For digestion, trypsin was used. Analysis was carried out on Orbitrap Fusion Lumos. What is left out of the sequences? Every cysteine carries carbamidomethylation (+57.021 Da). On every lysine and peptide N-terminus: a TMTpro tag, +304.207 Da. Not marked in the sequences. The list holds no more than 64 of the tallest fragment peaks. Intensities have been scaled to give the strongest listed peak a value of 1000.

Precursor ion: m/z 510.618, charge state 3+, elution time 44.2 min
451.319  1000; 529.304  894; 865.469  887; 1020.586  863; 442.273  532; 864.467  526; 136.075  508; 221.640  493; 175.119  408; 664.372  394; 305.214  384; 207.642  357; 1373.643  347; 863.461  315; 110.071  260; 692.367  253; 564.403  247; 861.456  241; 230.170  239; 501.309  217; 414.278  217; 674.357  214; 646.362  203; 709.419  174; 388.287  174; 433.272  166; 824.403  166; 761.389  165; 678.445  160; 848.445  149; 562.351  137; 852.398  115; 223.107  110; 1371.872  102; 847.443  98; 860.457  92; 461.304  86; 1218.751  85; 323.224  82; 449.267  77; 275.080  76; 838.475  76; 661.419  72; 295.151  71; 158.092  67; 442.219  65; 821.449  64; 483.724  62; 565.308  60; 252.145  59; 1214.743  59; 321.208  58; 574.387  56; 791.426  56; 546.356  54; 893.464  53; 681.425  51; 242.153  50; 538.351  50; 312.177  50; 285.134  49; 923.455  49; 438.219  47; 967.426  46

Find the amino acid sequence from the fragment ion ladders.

At charge 3+, a precursor m/z of 510.618 gives a neutral mass of 1528.832 Da.

Reading from the C-terminal end, the y series starts at water plus a proton (19.018):
y1 451.319: +432.301 = K(+304.21)
y2 564.403: +113.084 = L/I
y3 678.445: +114.042 = N
y4 838.475: +160.030 = C(+57.02)
MH+ - last y ion: 691.36 = residues left unassigned

b ions: N-terminus first, starting mass one proton (1.007):
b1 442.273: +441.266 = H with the terminal +304.21
b2 529.304: +87.031 = S
b3 692.367: +163.063 = Y
b4 852.398: +160.031 = C(+57.02)
The gap from the last b ion to the whole peptide (MH+, less water) is 659.43, which corresponds to residues left unassigned

Calculated mass 1528.832 Da; matched peptide HSYCNLK. Telling L from I takes more than these masses.

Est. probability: 99%
Peak identities: 451.319: y(1), 529.304: b(2), 442.273: b(1), 136.075: Y immonium, 221.640: b(1)^2, 664.372: a(3), 305.214: cleaved tag, 110.071: H immonium, 692.367: b(3), 564.403: y(2), 501.309: a(2), 414.278: a(1), 674.357: b(3)-H2O, 824.403: a(4), 678.445: y(3), 852.398: b(4), 275.080: int(CN), 838.475: y(4), 661.419: y(3)-NH3, 821.449: y(4)-NH3, 483.724: b(5)^2